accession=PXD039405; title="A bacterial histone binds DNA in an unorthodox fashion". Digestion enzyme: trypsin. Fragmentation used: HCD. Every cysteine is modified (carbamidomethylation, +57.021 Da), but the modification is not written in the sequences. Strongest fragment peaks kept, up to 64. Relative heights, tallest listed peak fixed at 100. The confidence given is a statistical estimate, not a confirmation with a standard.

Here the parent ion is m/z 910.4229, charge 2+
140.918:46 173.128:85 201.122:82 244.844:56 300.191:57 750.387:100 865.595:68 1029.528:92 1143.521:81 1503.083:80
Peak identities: 1143.52 [y12]; 201.12 [b2 +SI]; 300.19 [b3 +V]; 173.13 [a2]
Assignment: SIVM[Oxidation]TEDGPEAQADAAAK (0.60)